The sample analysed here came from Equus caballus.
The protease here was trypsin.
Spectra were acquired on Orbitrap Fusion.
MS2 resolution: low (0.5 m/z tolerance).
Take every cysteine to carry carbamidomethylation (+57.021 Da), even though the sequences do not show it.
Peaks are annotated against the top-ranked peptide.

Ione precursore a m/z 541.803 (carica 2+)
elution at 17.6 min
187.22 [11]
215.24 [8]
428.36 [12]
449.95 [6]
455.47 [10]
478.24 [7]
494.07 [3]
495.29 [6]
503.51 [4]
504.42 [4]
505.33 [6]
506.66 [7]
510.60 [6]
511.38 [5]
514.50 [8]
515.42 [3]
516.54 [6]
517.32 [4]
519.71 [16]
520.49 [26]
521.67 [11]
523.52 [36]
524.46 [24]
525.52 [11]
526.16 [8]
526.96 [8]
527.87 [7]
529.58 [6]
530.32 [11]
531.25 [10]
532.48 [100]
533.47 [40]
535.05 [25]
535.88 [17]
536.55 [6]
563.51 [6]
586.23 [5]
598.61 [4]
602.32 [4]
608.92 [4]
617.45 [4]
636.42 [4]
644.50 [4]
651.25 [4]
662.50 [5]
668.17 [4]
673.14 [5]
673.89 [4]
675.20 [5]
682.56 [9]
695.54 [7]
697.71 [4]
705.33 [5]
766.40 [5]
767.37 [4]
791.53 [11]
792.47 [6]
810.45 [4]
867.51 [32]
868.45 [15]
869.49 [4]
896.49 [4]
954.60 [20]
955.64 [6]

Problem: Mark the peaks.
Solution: y4 563.51, y5 +V 662.50, y6 +E 791.53, y7 +Y 954.60, b4 520.49, precursor-H2O^2 532.48, b4 M+1 521.67, y6 M+1 792.47, y7 M+1 955.64

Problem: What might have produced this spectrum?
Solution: KYEVFLQR
Confidence: 90%

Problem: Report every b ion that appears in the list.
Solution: b4.

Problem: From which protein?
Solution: Unconventional myosin-Ic (MYO1C, A0A9L0RPC6), residues 693 to 700.

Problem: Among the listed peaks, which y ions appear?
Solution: y4, y5, y6 and y7.

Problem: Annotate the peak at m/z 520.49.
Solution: That's b4 at m/z 520.49, in other words the first 4 residues (KYEV), charge 1+.